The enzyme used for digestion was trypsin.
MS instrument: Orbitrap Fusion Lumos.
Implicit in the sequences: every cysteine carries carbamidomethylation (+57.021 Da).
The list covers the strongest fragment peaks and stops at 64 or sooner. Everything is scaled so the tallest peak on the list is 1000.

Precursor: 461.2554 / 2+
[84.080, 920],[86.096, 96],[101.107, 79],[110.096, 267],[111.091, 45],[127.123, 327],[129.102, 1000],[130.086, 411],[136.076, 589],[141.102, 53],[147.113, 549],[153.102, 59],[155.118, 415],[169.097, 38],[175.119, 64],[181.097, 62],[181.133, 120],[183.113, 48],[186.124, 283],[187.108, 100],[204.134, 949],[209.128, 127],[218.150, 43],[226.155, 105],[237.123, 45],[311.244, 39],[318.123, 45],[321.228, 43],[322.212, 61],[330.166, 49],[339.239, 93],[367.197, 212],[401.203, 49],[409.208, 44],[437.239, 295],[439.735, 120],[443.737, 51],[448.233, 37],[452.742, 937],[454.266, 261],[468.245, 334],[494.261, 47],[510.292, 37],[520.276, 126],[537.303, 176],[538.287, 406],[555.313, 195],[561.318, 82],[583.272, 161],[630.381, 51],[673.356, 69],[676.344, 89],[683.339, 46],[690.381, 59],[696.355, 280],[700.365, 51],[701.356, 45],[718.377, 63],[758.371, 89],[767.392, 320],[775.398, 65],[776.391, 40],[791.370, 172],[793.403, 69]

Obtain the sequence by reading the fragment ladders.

Precursor m/z 461.2554, charge 2+, neutral mass 920.496 Da.

y ladder, read from the C-terminal end, beginning with water plus a proton (19.018):
y1 147.113: +128.095 = K
y2 204.134: +57.021 = G
y3 367.197: +163.063 = Y
y4 468.245: +101.048 = T
y5 583.272: +115.027 = D
y6 696.355: +113.083 = L/I
y7 767.392: +71.037 = A
Subtract the last y ion from the whole peptide (MH+): 154.11 = K with the terminal +26.02

b fragments, read from the N-terminus, starting with one proton (1.007):
b1 155.118: +154.111 = K with the terminal +26.02
b2 226.155: +71.037 = A
b3 339.239: +113.084 = L/I
b4 454.266: +115.027 = D
b5 555.313: +101.047 = T
b6 718.377: +163.064 = Y
b7 775.398: +57.021 = G
From: last b ion; to: whole peptide (MH+ - H2O); difference: 128.09 = K

Spectrum assigned to [Delta:H(2)C(2)]-KAIDTYGK (calc. 920.497 Da). Telling L from I takes more than these masses.

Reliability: very likely
Assigned peaks:
84.080 imm. K-NH3
86.096 imm. L/I
101.107 imm. K
127.123 a1
129.102 y1-H2O
130.086 y1-NH3
136.076 imm. Y
147.113 y1
155.118 b1
186.124 y2-H2O
187.108 y2-NH3
204.134 y2
209.128 b2-NH3
226.155 b2
311.244 a3
321.228 b3-H2O
322.212 b3-NH3
330.166 int. IDT
339.239 b3
367.197 y3
401.203 int. AIDT
437.239 b4-NH3
452.742 parent-NH3^2+
454.266 b4
468.245 y4
537.303 b5-H2O
538.287 b5-NH3
555.313 b5
583.272 y5
690.381 a6
696.355 y6
700.365 b6-H2O
701.356 b6-NH3
718.377 b6
758.371 b7-NH3
767.392 y7
775.398 b7